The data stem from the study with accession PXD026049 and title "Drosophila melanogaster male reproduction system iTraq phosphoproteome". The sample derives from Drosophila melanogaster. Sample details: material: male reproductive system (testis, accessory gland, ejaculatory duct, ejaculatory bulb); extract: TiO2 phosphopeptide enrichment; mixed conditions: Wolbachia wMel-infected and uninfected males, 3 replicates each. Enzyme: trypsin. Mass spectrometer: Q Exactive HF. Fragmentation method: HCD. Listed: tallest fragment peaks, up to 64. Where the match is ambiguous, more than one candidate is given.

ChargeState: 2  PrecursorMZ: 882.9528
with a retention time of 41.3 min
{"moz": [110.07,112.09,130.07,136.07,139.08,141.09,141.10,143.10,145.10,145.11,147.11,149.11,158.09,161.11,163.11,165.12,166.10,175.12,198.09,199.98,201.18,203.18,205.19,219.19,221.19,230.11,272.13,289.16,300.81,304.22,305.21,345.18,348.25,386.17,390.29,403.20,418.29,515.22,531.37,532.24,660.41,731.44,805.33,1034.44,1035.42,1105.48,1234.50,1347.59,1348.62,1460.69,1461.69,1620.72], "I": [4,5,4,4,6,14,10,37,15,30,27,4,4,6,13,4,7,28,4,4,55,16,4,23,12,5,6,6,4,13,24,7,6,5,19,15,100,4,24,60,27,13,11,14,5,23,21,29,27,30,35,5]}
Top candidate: [+304.2054]-LLEATQSADENNR - high
Modifications: an iTRAQ 8-plex tag on the N-terminus
Formula: C65[13C]7H121N22[15N]O28
Theoretical neutral mass: 1763.8957 Da
Matched intensity: 50%
Backbone bonds with an ion: 9 of 12
Protein: Tropomyosin-2 (Tm2, P09491)
Precursor neutral mass: 1763.891 Da
Residues whose order the peaks leave open: T5-Q6, S7-D9
Peak labels: 175.12 y1 | 289.16 y2 | 403.20 y3 | 532.24 y4 | 805.33 y7 | 1034.44 y9 | 1105.48 y10 | 1234.50 y11 | 1347.59 y12 | 418.29 b1 | 531.37 b2 | 660.41 b3 | 731.44 b4 | 158.09 y1-NH3 | 272.13 y2-NH3 | 386.17 y3-NH3 | 515.22 y4-NH3 | 390.29 a1 | 112.09 immonium R-NH3 | 305.21 cleaved tag